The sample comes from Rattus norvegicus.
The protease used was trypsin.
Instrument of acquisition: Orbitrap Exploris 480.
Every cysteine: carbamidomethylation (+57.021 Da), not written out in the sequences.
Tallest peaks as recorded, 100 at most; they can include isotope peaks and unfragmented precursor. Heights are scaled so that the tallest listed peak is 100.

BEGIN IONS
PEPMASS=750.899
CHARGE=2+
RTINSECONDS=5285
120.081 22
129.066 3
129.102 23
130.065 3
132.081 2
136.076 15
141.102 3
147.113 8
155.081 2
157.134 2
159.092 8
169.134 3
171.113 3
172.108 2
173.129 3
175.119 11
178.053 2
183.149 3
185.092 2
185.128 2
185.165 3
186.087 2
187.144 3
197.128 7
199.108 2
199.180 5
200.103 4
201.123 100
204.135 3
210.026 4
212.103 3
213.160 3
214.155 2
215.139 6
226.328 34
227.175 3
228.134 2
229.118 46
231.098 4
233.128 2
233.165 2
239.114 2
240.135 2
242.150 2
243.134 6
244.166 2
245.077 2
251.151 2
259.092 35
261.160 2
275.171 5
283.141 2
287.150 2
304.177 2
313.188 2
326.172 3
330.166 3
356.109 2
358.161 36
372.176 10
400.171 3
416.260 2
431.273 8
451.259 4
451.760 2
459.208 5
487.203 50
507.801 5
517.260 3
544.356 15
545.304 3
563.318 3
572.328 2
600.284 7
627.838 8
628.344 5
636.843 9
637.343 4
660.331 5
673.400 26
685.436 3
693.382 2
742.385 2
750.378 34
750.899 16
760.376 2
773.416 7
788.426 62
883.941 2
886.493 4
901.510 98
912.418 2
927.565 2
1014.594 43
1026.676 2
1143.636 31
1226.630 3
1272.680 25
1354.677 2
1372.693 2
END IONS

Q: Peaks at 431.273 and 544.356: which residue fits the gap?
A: gap=113.083; residue=leucine or isoleucine (L/I); residue mass=113.084

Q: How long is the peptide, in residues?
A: Peptide length = 13 residues.

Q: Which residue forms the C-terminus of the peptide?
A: K, that is, lysine.

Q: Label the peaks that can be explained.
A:
internal AG: 129.07
y_1-H2O: 129.10
y_1: 147.11
internal II-CO: 199.18
a_2: 201.12
y_2: 204.14
internal IE-CO: 215.14
internal II: 227.18
b_2: 229.12
internal EE-CO: 231.10
internal IE: 243.13
internal DE: 245.08
internal EE: 259.09
y_3: 275.17
a_3: 330.17
b_3: 358.16
internal IEE: 372.18
y_4: 431.27
y_8²⁺: 451.26
y_8²⁺ isotope: 451.76
a_4: 459.21
b_4: 487.20
y_9²⁺: 507.80
y_5: 544.36
y_10-H2O²⁺: 563.32
b_5: 600.28
y_11-H2O²⁺: 627.84
y_11-H2O²⁺ isotope: 628.34
y_11²⁺: 636.84
y_11²⁺ isotope: 637.34
y_6: 673.40
y_12²⁺: 693.38
prec-NH3²⁺: 742.39
prec²⁺: 750.90
y_7: 788.43
y_8: 901.51
y_9: 1014.59
y_10: 1143.64
b_10: 1226.63
y_11: 1272.68
b_12: 1354.68

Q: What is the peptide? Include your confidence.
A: DIEEIIDELRAGK
Assignment confidence: 0.99
Next best: none in contention

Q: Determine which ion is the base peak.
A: Ion a_2 is the peak at m/z 201.123: the first 2 residues (DI), charge 1+, minus CO.

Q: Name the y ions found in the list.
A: y1, y2, y3, y4, y5, y6, y7, y8, y9, y10, y11 and y12.

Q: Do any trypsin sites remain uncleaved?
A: The missed-cleavage count is 1, with no cut after R10.